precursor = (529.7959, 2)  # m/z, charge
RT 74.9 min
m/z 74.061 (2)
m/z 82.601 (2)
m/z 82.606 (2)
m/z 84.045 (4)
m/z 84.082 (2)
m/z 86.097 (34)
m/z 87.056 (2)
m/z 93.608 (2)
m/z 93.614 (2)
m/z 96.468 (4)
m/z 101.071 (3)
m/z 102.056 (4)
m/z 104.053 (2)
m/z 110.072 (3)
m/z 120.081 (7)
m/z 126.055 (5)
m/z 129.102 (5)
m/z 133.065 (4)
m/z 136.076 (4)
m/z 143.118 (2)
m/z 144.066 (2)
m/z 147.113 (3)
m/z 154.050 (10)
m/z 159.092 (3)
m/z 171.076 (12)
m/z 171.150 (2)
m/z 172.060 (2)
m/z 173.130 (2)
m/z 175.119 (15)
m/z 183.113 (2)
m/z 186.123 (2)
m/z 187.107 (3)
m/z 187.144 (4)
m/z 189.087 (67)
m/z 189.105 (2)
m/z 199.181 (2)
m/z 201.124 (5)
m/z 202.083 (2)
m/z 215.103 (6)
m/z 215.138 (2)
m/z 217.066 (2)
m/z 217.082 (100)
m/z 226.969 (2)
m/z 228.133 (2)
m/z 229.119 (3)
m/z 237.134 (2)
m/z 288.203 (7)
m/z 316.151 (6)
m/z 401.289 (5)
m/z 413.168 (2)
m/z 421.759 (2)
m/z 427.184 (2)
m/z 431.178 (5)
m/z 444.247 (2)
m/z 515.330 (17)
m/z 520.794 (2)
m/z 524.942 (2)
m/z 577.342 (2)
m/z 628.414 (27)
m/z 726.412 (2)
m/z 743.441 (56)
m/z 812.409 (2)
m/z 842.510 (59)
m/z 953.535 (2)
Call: SEVDLNLIR 99%
Modified residues: none
Calculated monoisotopic mass: 1057.5768 Da
Backbone bonds with an ion: 7 of 8
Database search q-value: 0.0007
Taxon: Pristionchus pacificus
Observed mass: 1057.577 Da
Residues whose order the peaks leave open: S1-E2
What each peak is:
84.045: imm(E-H2O)
86.097: imm(L/I)
87.056: imm(N)
102.056: imm(E)
175.119: y1
187.107: internal VD-CO
189.087: a2
201.124: internal EV-CO
215.103: internal VD
217.082: b2
228.133: internal LN
229.119: internal EV
288.203: y2
316.151: b3
401.289: y3
413.168: b4-H2O
421.759: y7^2
431.178: b4
515.330: y4
520.794: p-H2O^2
628.414: y5
726.412: y6-NH3
743.441: y6
842.510: y7
953.535: y8-H2O

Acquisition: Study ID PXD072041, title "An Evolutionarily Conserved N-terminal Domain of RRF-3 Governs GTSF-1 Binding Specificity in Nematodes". Species listed for the study: Caenorhabditis briggsae and Pristionchus pacificus. Sample conditions: material: whole animals (gravid adults); genotype: wild type; treatment: IgG control (rabbit IgG); time: adult; extract: immunoprecipitation. Peptides were generated by digestion with trypsin. Acquisition: HCD on Q Exactive Plus.